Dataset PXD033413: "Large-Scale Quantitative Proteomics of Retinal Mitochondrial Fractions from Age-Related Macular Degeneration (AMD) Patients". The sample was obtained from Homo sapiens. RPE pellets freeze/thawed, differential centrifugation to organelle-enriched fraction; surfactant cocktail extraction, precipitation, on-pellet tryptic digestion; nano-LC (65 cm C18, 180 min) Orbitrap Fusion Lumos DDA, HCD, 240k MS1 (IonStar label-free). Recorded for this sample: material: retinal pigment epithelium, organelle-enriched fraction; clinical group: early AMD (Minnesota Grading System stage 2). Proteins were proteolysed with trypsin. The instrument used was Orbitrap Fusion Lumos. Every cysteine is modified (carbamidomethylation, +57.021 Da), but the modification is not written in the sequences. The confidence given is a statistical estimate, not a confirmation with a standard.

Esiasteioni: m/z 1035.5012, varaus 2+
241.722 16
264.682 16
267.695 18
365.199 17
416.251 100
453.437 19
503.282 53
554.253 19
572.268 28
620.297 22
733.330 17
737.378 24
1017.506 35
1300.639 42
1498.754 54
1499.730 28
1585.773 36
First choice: SPTAQSPTPSVEADSPDQKK (confidence 60%)
Observed mass: 2068.988 Da
Labelled peaks: 554.253 [b6-H2O+], 572.268 [b6+], 1300.639 [y12+], 1498.754 [y14+], 1585.773 [y15+]